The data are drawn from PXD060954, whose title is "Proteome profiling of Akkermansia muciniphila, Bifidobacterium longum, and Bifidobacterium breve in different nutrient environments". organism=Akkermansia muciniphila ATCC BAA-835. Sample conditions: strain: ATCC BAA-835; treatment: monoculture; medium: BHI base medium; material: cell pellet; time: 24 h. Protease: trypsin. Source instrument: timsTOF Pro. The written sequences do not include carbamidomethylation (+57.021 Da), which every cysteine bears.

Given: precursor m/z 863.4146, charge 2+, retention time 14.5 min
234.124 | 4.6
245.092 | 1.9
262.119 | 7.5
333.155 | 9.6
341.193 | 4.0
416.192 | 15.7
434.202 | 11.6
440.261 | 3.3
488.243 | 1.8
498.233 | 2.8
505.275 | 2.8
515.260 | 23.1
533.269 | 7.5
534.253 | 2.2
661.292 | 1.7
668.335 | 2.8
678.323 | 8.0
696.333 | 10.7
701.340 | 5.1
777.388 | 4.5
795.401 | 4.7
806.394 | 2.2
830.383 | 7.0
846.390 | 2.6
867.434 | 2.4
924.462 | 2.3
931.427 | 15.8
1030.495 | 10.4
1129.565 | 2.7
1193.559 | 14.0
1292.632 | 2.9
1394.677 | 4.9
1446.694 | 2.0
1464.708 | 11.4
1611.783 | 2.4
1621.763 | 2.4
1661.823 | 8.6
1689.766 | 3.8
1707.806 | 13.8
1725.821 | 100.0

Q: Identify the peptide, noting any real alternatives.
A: NFATVYVTENM(ox)VGHK (very strong)

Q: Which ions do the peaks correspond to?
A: precursor+ (1725.821); b5-H2O+ (515.260); y8+ (931.427); b4-H2O+ (416.192); y10+ (1193.559); b4+ (434.202); y13+ (1464.708); b6+ (696.333); y9+ (1030.495); b3+ (333.155); b6-H2O+ (678.323); b5+ (533.269); b2+ (262.119); y7+ (830.383); y6+ (701.340); b7+ (795.401); a2+ (234.124); b7-H2O+ (777.388); y3+ (341.193); y4+ (440.261); y11+ (1292.632); a5+ (505.275); a6+ (668.335); y10-CH4SO+ (1129.565); y8-CH4SO+ (867.434); y14+ (1611.783); y14++ (806.394); y13-H2O+ (1446.694); b2-NH3+ (245.092)

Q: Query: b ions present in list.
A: b2, b3, b4, b5, b6 and b7.

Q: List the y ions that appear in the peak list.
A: y3, y4, y6, y7, y8, y9, y10, y11, y13 and y14.

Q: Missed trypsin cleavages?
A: No site was missed.

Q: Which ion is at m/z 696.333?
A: The ion at m/z 696.333 is b6+, corresponding to the first 6 residues (NFATVY), charge 1+.